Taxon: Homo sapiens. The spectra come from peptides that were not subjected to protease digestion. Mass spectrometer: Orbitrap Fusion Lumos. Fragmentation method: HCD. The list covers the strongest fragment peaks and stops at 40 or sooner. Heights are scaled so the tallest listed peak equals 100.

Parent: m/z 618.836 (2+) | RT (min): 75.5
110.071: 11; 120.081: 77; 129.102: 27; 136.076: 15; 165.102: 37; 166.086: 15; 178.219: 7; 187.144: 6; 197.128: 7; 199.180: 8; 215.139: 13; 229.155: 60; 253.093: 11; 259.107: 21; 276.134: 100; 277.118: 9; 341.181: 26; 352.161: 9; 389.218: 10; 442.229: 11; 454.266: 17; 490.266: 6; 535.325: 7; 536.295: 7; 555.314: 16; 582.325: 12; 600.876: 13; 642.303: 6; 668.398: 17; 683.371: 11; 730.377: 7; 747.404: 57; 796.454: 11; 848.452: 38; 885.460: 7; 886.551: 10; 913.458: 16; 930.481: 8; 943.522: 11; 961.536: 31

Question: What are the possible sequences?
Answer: FQITPDKIQF [near certain]

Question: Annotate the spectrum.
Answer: 276.134 b2+, 120.081 imm F, 747.404 y6+, 848.452 y7+, 961.536 y8+, 341.181 int(PDK), 259.107 b2-NH3+, 454.266 int(PDKI), 166.086 y1+, 215.139 int(IT), 582.325 int(PDKIQ), 943.522 b8+, 442.229 int(TPDK), 389.218 b3+, 277.118 y2-NH3+, 536.295 b9++, 730.377 y6-NH3+, 535.325 y4+, 197.128 int(IT-H2O), 490.266 b4+, 187.144 int(IT-CO)